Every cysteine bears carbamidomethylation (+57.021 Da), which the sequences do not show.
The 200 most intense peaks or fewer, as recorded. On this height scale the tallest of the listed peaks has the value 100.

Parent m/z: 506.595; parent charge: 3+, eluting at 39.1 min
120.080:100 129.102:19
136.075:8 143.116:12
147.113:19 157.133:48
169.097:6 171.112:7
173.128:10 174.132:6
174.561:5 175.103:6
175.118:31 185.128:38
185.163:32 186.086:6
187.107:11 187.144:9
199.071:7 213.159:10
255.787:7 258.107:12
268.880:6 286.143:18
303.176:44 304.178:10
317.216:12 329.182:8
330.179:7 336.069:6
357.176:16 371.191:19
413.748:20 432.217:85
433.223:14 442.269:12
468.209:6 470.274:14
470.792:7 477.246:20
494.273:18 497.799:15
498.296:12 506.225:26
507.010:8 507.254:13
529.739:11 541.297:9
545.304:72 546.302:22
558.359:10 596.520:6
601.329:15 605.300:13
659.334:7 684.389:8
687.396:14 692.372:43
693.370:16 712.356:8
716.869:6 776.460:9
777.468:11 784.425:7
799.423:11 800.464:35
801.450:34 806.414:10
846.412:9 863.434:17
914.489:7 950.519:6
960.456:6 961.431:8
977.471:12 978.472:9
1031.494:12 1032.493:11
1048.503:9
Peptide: LAADVANGNFLEQR, secure, 99%
PTMs: none | Calculated monoisotopic mass: 1516.7634 Da | Share of listed intensity explained: 52% | Bond coverage: 11 of 13 | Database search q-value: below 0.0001 | Protein: Protein meg-1 (meg-1, Q21126) | Organism: Caenorhabditis elegans | Residues the ladder does not order: L1-A2, A3-D4
Interpreted peaks: 120.080 is imm(F); 143.116 is internal VA-CO; 157.133 is a2; 171.112 is internal VA; 175.118 is y1; 185.128 is b2; 186.086 is internal AN; 258.107 is internal EQ; 303.176 is y2; 304.178 is y2 iso1; 357.176 is internal AADV; 371.191 is b4; 432.217 is y3; 433.223 is y3 iso1; 541.297 is b6; 545.304 is y4; 692.372 is y5; 693.370 is y5 iso1; 712.356 is b8; 806.414 is y6; 846.412 is y7-NH3; 863.434 is y7; 960.456 is y8-NH3; 977.471 is y8; 978.472 is y8 iso1; 1031.494 is y9-NH3; 1032.493 is y9-NH3 iso1; 1048.503 is y9

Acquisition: The sample originates from Caenorhabditis elegans. Conditions of this sample: material: embryos; treatment: heat stress (26 °C); extract: GFP-Trap immunoprecipitation. Proteins were subjected to digestion with trypsin. The instrument was Orbitrap Exploris 480, and the fragmentation method was HCD.